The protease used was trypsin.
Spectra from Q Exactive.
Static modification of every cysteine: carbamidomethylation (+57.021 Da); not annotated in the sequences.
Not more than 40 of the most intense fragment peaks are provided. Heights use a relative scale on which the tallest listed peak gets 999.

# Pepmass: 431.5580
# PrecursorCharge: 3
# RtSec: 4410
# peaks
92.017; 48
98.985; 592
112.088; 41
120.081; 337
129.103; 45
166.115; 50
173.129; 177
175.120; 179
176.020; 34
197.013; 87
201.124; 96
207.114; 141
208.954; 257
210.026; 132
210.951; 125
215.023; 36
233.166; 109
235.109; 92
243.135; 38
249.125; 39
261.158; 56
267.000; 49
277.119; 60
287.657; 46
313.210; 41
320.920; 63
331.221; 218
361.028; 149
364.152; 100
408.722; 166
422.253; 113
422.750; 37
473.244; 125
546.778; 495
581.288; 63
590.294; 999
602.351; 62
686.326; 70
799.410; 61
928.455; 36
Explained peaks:
112.088,imm R-17
120.081,imm F
166.115,y2^2
173.129,a2
175.120,y1
201.124,b2
207.114,SF-28 internal
235.109,SF internal
243.135,EI internal
249.125,FE-28 internal
277.119,FE internal
287.657,y4^2
313.210,y2-18
331.221,y2
364.152,SFE internal
408.722,y6^2
473.244,y7^2
546.778,y8^2
581.288,y9-18^2
590.294,y9^2
686.326,y5-17
799.410,y6-17
928.455,y7-17
Likeliest peptide: ISFEIEQDRR
Probability correct: 0.99
Modifications: none; Elemental formula: C55H89N17O19; Bonds covered: 7 of 9; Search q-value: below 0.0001; Neutral mass: 1291.652 Da; Residues the ladder does not order: I5-E6, Q7-D8